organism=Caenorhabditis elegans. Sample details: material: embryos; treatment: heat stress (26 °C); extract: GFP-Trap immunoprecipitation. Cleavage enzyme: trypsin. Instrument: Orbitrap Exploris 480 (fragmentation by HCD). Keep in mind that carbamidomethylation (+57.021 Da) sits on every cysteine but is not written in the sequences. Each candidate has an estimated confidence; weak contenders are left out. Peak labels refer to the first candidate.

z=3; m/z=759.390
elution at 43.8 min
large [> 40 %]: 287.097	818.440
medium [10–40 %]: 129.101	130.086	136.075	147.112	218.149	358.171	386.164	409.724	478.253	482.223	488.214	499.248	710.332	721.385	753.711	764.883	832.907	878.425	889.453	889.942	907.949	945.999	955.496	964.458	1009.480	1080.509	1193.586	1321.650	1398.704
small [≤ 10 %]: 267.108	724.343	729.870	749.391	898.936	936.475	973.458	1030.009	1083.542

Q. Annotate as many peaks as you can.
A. y1-H2O 129.101; y1-NH3 130.086; y1 147.112; y2 218.149; int(HE) 267.108; b3 287.097; a4 358.171; b4 386.164; y8++ 409.724; y9++ 478.253; b5-NH3 482.223; int(PTASM) 488.214; b5 499.248; y7 721.385; b7 749.391; precursor-NH3+++ 753.711; y8 818.440; y15++ 832.907; b8 878.425; y16++ 889.453; b17-H2O++ 898.936; b17++ 907.949; y17++ 945.999; y9 955.496; b18-H2O++ 964.458; b18++ 973.458; b9 1009.480; b19++ 1030.009; b10 1080.509; y10 1083.542; b11 1193.586; b12 1321.650; y13 1398.704

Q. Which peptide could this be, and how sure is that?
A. DGNVLLHEMAIQHPTASMIAK
Match probability: 0.99